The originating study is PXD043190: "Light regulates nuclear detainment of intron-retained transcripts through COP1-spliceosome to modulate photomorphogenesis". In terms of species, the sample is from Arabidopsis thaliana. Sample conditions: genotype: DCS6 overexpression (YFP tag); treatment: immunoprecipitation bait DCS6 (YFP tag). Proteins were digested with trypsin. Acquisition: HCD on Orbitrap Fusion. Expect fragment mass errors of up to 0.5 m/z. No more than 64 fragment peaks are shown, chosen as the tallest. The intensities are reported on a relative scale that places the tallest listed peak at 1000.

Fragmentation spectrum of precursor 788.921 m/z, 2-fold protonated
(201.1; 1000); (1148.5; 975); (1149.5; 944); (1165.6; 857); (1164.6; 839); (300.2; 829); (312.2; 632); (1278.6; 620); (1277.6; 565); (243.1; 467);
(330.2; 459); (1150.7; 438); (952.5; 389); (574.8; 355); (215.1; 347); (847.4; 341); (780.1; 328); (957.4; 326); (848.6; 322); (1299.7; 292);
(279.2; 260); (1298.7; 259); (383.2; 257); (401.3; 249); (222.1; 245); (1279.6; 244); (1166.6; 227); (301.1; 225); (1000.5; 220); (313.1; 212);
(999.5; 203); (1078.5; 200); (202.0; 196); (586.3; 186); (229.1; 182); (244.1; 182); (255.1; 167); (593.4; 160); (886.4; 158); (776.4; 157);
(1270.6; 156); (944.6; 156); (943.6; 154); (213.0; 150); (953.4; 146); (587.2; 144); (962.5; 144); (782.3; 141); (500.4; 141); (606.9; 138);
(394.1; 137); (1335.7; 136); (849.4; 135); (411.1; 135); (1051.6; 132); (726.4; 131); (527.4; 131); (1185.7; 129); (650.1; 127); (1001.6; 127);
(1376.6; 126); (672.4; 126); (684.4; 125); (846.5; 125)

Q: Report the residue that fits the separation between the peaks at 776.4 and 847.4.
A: That is a gap of 71.0, so it matches alanine (A) (residue mass 71.0).

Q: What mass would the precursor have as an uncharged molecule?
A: Result 1575.827 Da; calc: (m/z − 1.00728) × 2.

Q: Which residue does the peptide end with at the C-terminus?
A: Phenylalanine (F)

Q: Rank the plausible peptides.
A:
1. SLVISDDARPMILF (99%)

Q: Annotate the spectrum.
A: b2 201.1, y2 279.2, b3 300.2, b5 500.4, b11++ 593.4, y6 776.4, precursor-H2O++ 780.1, y7 847.4, b9 957.4, y8 962.5, y10 1164.6, b11 1185.7, a12 1270.6, y11 1277.6, b12 1298.7, y12 1376.6

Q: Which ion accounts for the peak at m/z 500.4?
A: The m/z 500.4 peak is b5, meaning the first 5 residues (SLVIS), charge 1+.

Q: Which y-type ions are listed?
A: y2, y6, y7, y8, y10, y11 and y12.